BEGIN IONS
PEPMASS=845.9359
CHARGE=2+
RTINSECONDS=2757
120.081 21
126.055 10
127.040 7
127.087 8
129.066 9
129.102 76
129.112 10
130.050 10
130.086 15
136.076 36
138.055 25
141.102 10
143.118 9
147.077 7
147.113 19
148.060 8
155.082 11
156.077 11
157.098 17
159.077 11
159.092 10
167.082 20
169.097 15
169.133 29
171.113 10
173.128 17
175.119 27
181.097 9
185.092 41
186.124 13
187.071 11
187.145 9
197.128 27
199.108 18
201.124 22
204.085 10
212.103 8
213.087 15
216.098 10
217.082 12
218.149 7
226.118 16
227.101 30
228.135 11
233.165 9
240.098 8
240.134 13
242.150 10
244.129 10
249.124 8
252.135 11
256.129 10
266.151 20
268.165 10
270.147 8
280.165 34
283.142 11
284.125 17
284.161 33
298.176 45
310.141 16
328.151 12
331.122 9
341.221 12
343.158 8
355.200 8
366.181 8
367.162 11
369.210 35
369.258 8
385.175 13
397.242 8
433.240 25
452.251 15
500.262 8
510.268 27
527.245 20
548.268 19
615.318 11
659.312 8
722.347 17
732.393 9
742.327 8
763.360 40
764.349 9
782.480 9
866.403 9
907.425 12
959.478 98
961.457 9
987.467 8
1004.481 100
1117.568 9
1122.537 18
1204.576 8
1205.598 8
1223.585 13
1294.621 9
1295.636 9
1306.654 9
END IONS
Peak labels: y1-18 (129.102), y1-17 (130.086), Imm-Y (136.076), y1 (147.113), a2 (169.133), b2 (197.128), y2-17 (201.124), SGA internal (216.098), y2 (218.149), b3-18 (266.151), PSL-18 internal (280.165), b3 (284.161), PSL internal (298.176), SQD internal (331.122), PSLA internal (369.210), b4 (397.242), y5 (433.240), PVSQD internal (527.245), y6 (548.268), b7 (732.393), y8 (763.360), y10 (959.478), y11 (1122.537), y12-18 (1205.598), y12 (1223.585), y13 (1294.621)
Assignment: VPSLATYPVSQDSGAAK (0.99)
Modified residues: none | Chemical formula: C74H119N19O26 | Error: -0.1 ppm | Bond coverage: 11 of 16 | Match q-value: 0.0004

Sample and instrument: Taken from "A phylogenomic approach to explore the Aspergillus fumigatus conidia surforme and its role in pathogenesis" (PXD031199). The sample: material: conidial surface peptides (trypsin shaving); medium: potato dextrose agar. The sample was digested using trypsin. For these measurements the instrument was Q Exactive HF.